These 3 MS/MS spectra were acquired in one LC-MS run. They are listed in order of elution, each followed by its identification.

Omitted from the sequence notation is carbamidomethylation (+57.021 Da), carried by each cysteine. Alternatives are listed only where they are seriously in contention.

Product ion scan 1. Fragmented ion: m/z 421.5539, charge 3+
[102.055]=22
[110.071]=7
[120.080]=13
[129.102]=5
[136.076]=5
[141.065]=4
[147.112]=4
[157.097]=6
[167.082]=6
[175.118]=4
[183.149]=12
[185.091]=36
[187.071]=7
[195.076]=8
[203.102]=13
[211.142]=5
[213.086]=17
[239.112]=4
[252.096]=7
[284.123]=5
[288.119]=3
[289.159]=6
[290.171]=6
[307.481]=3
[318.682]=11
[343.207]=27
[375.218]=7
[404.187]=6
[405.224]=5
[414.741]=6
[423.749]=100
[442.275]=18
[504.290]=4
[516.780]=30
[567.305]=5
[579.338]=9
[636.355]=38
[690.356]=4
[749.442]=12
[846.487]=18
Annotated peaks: 175.118 -> y1 +R, 343.207 -> y3 +PA, 442.275 -> y4 +V, 579.338 -> y5 +H, 290.171 -> y5(2+), 636.355 -> y6 +G, 318.682 -> y6(2+), 749.442 -> y7 +L, 375.218 -> y7(2+), 846.487 -> y8 +P, 423.749 -> y8(2+), 516.780 -> y10(2+) +GE, 567.305 -> y11(2+) +T, 288.119 -> b3 +[+42.0106]-STG, 213.086 -> b2-H2O, 102.055 -> a1, 203.102 -> a2, 183.149 -> int PL-CO, 187.071 -> int GE, 211.142 -> int PL, 284.123 -> int GEP, 405.224 -> int PLGH, 504.290 -> int PLGHV, 110.071 -> H immonium
Leading candidate: [+42.0106]-STGEPLGHVPAR
Estimated confidence: confident
Chemical formula: C54H87N17O18 | Mass error: -1.3 ppm | Protein's organism: Homo sapiens

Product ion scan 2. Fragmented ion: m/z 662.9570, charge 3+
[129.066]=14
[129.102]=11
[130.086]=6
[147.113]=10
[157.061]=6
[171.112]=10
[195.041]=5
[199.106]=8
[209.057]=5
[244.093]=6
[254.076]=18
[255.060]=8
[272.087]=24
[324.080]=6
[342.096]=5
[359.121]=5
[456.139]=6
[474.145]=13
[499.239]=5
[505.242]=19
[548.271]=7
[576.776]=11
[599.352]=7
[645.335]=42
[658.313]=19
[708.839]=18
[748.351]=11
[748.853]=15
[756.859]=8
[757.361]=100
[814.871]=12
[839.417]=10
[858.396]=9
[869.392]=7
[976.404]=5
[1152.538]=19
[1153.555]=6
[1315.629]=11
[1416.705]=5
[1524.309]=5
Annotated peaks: 147.113 -> y1 +K, 645.335 -> y5, 839.417 -> y7 +GH, 548.271 -> y9(2+) +QQ, 1152.538 -> y10 +G, 576.776 -> y10(2+), 1315.629 -> y11 +Y, 658.313 -> y11(2+), 708.839 -> y12(2+) +T, 757.361 -> y13(2+) +P, 814.871 -> y14(2+) +D, 858.396 -> y15(2+) +S, 157.061 -> b1 +[+42.0106]-N, 272.087 -> b2 +D, 359.121 -> b3 +S, 474.145 -> b4 +D, 129.102 -> y1-H2O, 130.086 -> y1-NH3, 748.351 -> y13-H2O(2+), 748.853 -> y13-NH3(2+), 254.076 -> b2-H2O, 255.060 -> b2-NH3, 342.096 -> b3-NH3, 456.139 -> b4-H2O, 129.066 -> a1, 244.093 -> a2, 171.112 -> int PT-CO, 199.106 -> int PT
Leading candidate: [+42.0106]-NDSDPTYGQQGHPNTWK
Estimated confidence: confident
Chemical formula: C85H119N25O31 | Mass error: -0.6 ppm | Protein's organism: Homo sapiens

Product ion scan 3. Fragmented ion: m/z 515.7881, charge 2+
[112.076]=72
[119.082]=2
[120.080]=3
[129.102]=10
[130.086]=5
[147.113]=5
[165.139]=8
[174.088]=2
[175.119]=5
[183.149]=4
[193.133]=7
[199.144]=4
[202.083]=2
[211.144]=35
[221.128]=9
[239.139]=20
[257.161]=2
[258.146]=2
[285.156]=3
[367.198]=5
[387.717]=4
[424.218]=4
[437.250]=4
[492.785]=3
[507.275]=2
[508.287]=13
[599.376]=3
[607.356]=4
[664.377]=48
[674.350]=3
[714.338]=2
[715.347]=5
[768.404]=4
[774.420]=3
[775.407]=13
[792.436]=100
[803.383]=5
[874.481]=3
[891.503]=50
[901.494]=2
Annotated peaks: 175.119 -> y1 +R, 437.250 -> y3 +YV, 508.287 -> y4 +A, 607.356 -> y5 +V, 664.377 -> y6 +G, 792.436 -> y7 +Q, 891.503 -> y8 +V, 239.139 -> b2 +[+42.0106]-PV, 367.198 -> b3 +Q, 424.218 -> b4 +G, 257.161 -> y2-NH3, 775.407 -> y7-NH3, 874.481 -> y8-NH3, 221.128 -> b2-H2O, 112.076 -> a1, 211.144 -> a2, 507.275 -> parent-NH3(2+), 285.156 -> int VQG
Leading candidate: [+42.0106]-PVQGVAYVR
Estimated confidence: confident
Chemical formula: C47H75N13O13 | Mass error: +0.9 ppm

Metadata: The sample was sourced from Homo sapiens. Cleaved with trypsin. These are HCD spectra.